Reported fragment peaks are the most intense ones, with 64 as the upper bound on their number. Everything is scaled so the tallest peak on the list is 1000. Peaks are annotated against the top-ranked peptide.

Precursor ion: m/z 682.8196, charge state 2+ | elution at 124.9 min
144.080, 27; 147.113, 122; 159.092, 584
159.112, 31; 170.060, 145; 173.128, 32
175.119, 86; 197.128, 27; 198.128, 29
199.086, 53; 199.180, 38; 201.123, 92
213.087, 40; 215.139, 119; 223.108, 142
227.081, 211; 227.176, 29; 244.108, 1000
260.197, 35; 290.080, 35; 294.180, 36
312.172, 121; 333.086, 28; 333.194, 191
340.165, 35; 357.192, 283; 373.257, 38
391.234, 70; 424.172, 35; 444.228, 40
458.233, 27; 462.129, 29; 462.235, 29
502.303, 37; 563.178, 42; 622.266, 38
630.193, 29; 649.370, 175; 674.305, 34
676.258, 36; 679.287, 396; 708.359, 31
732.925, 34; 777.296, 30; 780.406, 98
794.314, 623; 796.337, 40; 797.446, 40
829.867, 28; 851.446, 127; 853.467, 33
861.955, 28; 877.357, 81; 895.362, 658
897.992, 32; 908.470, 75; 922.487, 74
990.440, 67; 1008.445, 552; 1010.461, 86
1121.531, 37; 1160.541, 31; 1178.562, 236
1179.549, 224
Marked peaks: 147.113 (y1+ +K), 333.194 (y2+ +W), 462.235 (y3+ +E), 622.266 (y4+ +C(+57.02)), 679.287 (y5+ +G), 794.314 (y6+ +N(+0.98)), 895.362 (y7+ +T), 1008.445 (y8+ +L), 1121.531 (y9+ +I), 1178.562 (y10+ +G), 244.108 (b2+ +WG), 357.192 (b3+ +I), 444.228 (y3-H2O+), 877.357 (y7-H2O+), 990.440 (y8-H2O+), 1160.541 (y10-H2O+), 674.305 (parent-NH3++), 197.128 (internal LT-H2O), 199.180 (internal IL-CO), 215.139 (internal LT), 227.176 (internal IL), 290.080 (internal C(+57.02)E), 333.086 (internal N(+0.98)GC(+57.02)), 462.129 (internal N(+0.98)GC(+57.02)E), 159.092 (imm W)
Best hit: WGILTN(+0.98)GC(+57.02)EWK
Confidence: confident, 99%
PTMs: deamidation on N6 and carbamidomethylation on C8
Chemical formula: C62H89N15O18S
Calculated monoisotopic mass: 1363.6231 Da
Precursor mass error: +1.2 ppm
Cleavages seen: 10 of 10
Taxon: Bdellovibrio bacteriovorus
Residues the ladder does not order: none

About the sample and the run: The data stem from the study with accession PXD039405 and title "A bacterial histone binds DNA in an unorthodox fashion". Experimental condition: organism: Bdellovibrio bacteriovorus; material: cells; extract: whole cell extract; method: Q Exactive, HCD, 120 min gradient. Digestion protease: trypsin. Acquired with HCD fragmentation.